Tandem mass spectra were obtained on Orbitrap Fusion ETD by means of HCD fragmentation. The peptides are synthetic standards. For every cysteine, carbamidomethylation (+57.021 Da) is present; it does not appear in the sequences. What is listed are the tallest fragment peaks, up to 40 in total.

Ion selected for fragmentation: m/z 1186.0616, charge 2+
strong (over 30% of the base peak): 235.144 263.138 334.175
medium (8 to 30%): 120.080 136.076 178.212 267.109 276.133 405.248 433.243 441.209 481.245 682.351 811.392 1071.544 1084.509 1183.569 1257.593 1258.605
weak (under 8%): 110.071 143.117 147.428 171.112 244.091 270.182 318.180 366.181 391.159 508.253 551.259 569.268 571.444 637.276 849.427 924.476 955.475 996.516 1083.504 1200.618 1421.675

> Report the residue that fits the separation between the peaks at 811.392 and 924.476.
Measured gap 113.084 versus residue mass 113.084: a match to leucine or isoleucine (L/I).

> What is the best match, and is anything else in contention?
#1 YVAVFQDQYGEFLELQHEVG | 0.99

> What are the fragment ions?
110.071 = immonium H, 120.080 = immonium F, 136.076 = immonium Y, 143.117 = internal VA-CO, 171.112 = internal VA, 235.144 = a2, 244.091 = internal QD, 263.138 = b2, 267.109 = internal HE, 270.182 = internal VAV, 276.133 = internal FQ, 318.180 = internal AVF, 334.175 = b3, 366.181 = internal HEV, 391.159 = internal FQD, 405.248 = a4, 433.243 = b4, 441.209 = y4, 508.253 = internal ELQH, 551.259 = y5-H2O, 569.268 = y5, 682.351 = y6, 811.392 = y7, 924.476 = y8, 1071.544 = y9, 1183.569 = y10-NH3

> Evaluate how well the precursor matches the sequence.
-3.4 ppm, based on a calculated m/z of 1186.0657.

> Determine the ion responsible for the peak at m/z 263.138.
m/z 263.138: b2, the first 2 residues (YV), charge 1+.

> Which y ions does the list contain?
y4, y5, y6, y7, y8 and y9.